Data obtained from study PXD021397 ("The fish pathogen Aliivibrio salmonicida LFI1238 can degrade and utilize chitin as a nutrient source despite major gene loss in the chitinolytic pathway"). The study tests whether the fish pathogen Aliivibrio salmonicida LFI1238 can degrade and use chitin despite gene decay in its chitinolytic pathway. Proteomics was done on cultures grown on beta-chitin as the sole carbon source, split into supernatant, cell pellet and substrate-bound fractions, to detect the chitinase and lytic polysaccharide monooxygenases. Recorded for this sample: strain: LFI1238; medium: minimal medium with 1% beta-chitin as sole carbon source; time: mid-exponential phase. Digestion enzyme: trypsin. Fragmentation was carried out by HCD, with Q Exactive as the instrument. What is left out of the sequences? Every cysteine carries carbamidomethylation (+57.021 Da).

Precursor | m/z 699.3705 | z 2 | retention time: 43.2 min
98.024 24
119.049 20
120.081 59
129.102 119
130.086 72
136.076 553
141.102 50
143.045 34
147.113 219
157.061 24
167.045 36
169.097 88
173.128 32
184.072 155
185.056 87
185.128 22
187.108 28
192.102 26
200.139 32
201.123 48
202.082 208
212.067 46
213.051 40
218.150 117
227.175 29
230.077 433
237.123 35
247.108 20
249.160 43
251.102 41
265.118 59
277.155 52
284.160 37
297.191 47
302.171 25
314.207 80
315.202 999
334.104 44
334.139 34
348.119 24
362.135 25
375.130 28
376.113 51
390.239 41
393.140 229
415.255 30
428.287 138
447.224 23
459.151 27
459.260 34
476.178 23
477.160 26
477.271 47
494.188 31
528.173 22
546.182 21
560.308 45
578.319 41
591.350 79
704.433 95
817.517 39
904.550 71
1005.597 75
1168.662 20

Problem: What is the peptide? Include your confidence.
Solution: {"NDYTSLLYIPAK": 0.99}

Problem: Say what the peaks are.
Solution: 129.102 y1-H2O, 130.086 y1-NH3, 136.076 imm Y, 141.102 int(PA-CO), 147.113 y1, 169.097 int(PA), 200.139 y2-H2O, 201.123 y2-NH3, 202.082 a2, 212.067 b2-H2O, 213.051 b2-NH3, 218.150 y2, 227.175 int(LL), 230.077 b2, 237.123 int(YT-CO), 247.108 int(YT-H2O), 249.160 int(LY-CO), 265.118 int(YT), 277.155 int(LY), 284.160 int(TSL-H2O), 297.191 y3-H2O, 302.171 int(TSL), 314.207 int(SLL), 315.202 y3, 375.130 b3-H2O, 376.113 b3-NH3, 390.239 int(LLY), 393.140 b3, 415.255 int(TSLL), 428.287 y4, 476.178 b4-H2O, 477.160 b4-NH3, 477.271 int(SLLY), 494.188 b4, 591.350 y5, 704.433 y6, 817.517 y7, 904.550 y8, 1005.597 y9, 1168.662 y10

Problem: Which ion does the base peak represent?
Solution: For m/z 315.202, the assignment is y3: the last 3 residues (PAK), charge 1+.